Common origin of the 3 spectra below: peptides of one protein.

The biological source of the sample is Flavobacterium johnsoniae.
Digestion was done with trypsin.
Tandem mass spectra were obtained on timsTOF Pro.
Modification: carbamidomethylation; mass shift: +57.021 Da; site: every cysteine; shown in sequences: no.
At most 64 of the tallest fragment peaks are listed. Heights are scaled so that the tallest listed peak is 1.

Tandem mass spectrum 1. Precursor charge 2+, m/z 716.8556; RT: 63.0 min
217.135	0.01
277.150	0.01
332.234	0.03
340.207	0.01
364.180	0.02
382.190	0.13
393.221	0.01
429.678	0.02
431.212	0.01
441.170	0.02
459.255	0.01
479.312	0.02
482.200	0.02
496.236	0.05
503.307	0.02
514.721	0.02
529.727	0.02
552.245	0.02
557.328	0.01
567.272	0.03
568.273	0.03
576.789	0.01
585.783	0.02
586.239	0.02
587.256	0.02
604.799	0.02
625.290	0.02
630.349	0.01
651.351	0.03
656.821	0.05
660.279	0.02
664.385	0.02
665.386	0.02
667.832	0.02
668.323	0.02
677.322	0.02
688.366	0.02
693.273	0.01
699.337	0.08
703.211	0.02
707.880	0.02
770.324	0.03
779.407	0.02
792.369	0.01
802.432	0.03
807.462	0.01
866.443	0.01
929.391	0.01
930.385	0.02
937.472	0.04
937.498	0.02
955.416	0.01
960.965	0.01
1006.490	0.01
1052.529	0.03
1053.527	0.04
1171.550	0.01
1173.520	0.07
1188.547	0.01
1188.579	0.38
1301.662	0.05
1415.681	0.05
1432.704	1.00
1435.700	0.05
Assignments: y5 = 664.39; y6 = 779.41; y7 = 866.44; y8 = 937.47; y10 = 1188.58; y11 = 1301.66; b3 = 382.19; b4 = 496.24; b5 = 567.27; b8 = 955.42; b10 = 1173.52; b10(2+) = 587.26; y10-NH3 = 1171.55; y10-H2O(2+) = 585.78; b3-H2O = 364.18; a2 = 217.14; precursor = 1432.70
Leading candidate: MLHNASDWFAIK, probability 99%

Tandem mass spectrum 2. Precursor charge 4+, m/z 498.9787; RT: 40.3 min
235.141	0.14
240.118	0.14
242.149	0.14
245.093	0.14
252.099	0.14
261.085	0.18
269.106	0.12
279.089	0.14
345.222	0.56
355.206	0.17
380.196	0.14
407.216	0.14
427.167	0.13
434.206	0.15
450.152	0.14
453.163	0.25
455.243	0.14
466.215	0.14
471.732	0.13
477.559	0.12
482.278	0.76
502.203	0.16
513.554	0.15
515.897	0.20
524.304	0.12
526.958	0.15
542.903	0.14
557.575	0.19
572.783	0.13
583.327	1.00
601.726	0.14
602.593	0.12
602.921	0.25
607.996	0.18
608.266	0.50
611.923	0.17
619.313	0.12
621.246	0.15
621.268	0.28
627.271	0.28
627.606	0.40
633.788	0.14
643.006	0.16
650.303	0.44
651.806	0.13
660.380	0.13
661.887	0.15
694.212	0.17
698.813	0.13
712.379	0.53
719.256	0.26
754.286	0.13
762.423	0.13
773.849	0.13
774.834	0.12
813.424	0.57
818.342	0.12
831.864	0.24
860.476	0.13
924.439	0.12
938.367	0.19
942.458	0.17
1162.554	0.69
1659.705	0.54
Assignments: y3 = 345.22; y4 = 482.28; y5 = 583.33; y6 = 712.38; y7 = 813.42; y7(2+) = 407.22; y8 = 942.46; y8(2+) = 471.73; y10 = 1162.55; y11(2+) = 650.30; y12(3+) = 477.56; y13(3+) = 515.90; y14 = 1659.71; y15(3+) = 608.27; y16(3+) = 627.27; y8-H2O = 924.44; y10-H2O(2+) = 572.78; internal-MH = 269.11; y16(3+) M+1 = 627.61
Leading candidate: LGYNDMHGYETETHIGR, probability 99%

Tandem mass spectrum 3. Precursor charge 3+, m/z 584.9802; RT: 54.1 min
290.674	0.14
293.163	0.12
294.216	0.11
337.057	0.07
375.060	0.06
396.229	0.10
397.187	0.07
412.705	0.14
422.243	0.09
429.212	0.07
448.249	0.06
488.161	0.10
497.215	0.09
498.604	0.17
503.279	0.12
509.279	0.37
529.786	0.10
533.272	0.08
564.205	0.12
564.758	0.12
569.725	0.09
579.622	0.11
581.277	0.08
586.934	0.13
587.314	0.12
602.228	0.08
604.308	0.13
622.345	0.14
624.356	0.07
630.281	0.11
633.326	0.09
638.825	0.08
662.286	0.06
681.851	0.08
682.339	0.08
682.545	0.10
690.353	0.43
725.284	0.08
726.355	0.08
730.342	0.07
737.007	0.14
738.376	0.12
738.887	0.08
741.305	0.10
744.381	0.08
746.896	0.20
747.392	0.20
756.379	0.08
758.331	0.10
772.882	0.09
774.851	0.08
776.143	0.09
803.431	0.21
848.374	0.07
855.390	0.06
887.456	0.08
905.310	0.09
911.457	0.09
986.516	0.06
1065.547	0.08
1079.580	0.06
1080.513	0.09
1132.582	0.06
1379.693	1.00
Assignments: y3 = 422.24; y4 = 509.28; y5 = 622.35; y9 = 1080.51; y11(2+) = 633.33; y12 = 1379.69; y12(2+) = 690.35; y13(2+) = 746.90; y14(2+) = 803.43; y13-NH3(2+) = 738.38; internal-GKNE = 429.21; y13(2+) M+1 = 747.39
Leading candidate: FLINGKNESQLSQFK, probability 99%

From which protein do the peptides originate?
Multicopper oxidase, type 3 (Fjoh_3078, A5FFC4).

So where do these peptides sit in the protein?
MLHNASDWFAIK (285-296), FLINGKNESQLSQFK (336-350), LGYNDMHGYETETHIGR (729-745).

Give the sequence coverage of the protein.
5% of the protein: 44 of 871 residues.